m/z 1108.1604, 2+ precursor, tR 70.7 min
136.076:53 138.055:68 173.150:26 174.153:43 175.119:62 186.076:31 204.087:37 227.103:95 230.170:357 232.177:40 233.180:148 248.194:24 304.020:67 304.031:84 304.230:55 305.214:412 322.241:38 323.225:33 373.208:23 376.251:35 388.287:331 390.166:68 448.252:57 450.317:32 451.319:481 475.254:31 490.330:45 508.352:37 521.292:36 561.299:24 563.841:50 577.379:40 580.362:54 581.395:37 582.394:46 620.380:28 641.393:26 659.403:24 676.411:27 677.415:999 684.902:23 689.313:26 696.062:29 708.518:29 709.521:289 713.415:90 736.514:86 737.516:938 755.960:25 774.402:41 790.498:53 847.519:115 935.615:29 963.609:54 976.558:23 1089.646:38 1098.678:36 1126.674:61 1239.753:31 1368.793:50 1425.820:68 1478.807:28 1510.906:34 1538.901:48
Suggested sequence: (tmtpro)-K(tmtpro)PEYLEGLPEK(tmtpro) (confidence 0.99)
Modified residues: a TMTpro tag on the N-terminus, a TMTpro tag on K1 and a TMTpro tag on K11 | Formula: C84[13C]21H170N16[15N]6O28 | Calculated mass: 2214.3082 Da | Precursor error: -0.9 ppm | Cleavages seen: 9 of 10 | Observed mass: 2214.306 Da
Ion assignments: 451.319 y1; 580.362 y2; 677.415 y3; 790.498 y4; 847.519 y5; 976.558 y6; 1089.646 y7; 1478.807 y10; 737.516 b1; 963.609 b3; 1126.674 b4; 1239.753 b5; 620.380 b5++; 1368.793 b6; 684.902 b6++; 1425.820 b7; 713.415 b7++; 1538.901 b8; 659.403 y3-H2O; 709.521 a1; 935.615 a3; 1098.678 a4; 1510.906 a8; 227.103 internal PE; 390.166 internal PEY; 689.313 internal PEYLEG; 136.076 Imm-Y; 305.214 tag ion

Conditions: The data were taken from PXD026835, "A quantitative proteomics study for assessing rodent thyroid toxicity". The sample was obtained from Rattus norvegicus. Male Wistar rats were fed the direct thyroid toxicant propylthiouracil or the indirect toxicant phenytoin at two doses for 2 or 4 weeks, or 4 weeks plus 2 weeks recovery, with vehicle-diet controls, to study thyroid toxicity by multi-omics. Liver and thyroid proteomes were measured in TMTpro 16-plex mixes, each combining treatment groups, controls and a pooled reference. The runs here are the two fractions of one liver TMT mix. Sample conditions: strain: Wistar (RjHan:WI), male; material: liver; fraction: 2. Digested with trypsin. The measurements used Q Exactive HF as the mass spectrometer and HCD for fragmentation.